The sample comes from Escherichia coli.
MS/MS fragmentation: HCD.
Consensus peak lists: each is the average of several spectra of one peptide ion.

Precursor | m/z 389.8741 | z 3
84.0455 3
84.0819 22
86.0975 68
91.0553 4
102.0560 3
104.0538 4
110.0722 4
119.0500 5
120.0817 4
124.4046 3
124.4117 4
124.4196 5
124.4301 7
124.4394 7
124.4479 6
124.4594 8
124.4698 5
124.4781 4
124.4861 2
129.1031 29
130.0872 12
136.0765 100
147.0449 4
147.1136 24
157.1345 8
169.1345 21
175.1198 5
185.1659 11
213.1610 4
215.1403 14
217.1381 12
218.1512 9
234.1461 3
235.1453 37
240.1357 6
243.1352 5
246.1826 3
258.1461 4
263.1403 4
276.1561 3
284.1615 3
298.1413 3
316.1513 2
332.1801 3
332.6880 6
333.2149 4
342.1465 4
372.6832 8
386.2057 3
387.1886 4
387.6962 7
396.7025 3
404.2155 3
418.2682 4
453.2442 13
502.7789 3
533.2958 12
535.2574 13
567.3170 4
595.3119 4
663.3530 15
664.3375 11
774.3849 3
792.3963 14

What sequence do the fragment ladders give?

The precursor appears at m/z 389.8741 with charge 3+; its neutral mass is 1166.600 Da.

The y ladder begins at 19.018 (water plus a proton) and is read from the C-terminus:
y1 147.1136: +128.0958 = K
y2 276.1561: +129.0425 = E
y3 404.2155: +128.0594 = Q
y4 535.2574: +131.0419 = M
y5 663.3530: +128.0956 = K
y6 792.3963: +129.0433 = E
From the last y ion to the whole peptide (MH+): 375.21 = a gap that this step does not resolve

Putting the steps together: <gap 375.21>EKMQEK. This is not a full sequence.

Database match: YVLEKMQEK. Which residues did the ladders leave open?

The gap of 375.21 is YVL, calculated 375.216.
Peptide mass: 1166.601 Da (calculated).

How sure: firm, 99%
Peak labels: 84.0455 = immonium E-H2O, 84.0819 = immonium K-NH3, 86.0975 = immonium L/I, 102.0560 = immonium E, 104.0538 = immonium M, 129.1031 = y1-H2O, 130.0872 = y1-NH3, 136.0765 = immonium Y, 147.1136 = y1, 185.1659 = int. VL-CO, 213.1610 = int. VL, 215.1403 = int. LE-CO, 235.1453 = a2, 243.1352 = int. LE, 258.1461 = y2-H2O, 263.1403 = b2, 276.1561 = y2, 332.1801 = y5 2+, 386.2057 = y3-H2O, 387.1886 = y3-NH3, 387.6962 = y6-H2O 2+, 396.7025 = y6 2+, 404.2155 = y3, 453.2442 = y7 2+, 502.7789 = y8 2+, 535.2574 = y4, 663.3530 = y5, 774.3849 = y6-H2O, 792.3963 = y6